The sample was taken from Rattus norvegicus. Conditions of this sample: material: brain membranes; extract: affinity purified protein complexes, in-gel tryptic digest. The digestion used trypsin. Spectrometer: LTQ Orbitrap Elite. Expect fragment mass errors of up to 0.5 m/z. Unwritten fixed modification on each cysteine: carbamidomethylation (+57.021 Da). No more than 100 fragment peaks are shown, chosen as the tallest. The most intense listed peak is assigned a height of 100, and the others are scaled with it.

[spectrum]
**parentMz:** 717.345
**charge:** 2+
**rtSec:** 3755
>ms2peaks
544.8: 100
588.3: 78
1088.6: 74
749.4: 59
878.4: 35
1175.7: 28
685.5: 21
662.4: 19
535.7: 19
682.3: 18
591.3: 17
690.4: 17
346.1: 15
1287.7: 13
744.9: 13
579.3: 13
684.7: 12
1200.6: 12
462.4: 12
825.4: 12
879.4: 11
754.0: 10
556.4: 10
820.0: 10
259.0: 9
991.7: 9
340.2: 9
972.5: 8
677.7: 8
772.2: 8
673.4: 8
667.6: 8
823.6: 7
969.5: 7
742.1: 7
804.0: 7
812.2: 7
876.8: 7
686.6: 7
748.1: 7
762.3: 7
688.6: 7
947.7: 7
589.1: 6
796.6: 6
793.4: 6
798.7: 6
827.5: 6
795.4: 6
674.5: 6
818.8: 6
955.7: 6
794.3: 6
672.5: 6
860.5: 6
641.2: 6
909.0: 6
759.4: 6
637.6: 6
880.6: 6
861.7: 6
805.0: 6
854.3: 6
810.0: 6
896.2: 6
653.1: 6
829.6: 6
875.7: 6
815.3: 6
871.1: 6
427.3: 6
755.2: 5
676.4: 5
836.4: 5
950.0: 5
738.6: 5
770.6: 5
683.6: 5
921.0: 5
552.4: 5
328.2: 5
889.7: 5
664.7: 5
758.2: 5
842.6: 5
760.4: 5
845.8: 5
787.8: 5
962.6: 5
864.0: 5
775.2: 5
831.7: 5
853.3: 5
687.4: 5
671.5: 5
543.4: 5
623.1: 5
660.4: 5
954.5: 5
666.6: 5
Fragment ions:
462.4	y_4
591.3	y_5 +E
662.4	y_6 +A
749.4	y_7 +S
878.4	y_8 +E
991.7	y_9 +I
1088.6	y_10 +P
544.8	y_10^2
1175.7	y_11 +S
588.3	y_11^2
346.1	b_3 +(+27.99)-MVS
556.4	b_5 +PI
685.5	b_6 +E
972.5	b_9 +SAE
1200.6	b_11 +DL
1287.7	b_12 +S
860.5	y_8-H2O
328.2	b_3-H2O
825.4	b_8-H2O
954.5	b_9-H2O
686.6	b_6 isotope
879.4	y_8 isotope
ID: (+27.99)-MVSPIESAEDLSK
Confidence: strong
Mods: formylation on the N-terminus
Molecular formula: C60H100N14O24S
Calculated mass: 1432.6756 Da
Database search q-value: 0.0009
Protein match: Glutamate receptor 2 (Gria2, P19491)
Protein's organism: Rattus norvegicus
Observed mass: 1432.675 Da
Residues whose order the peaks leave open: M1-V2, D10-L11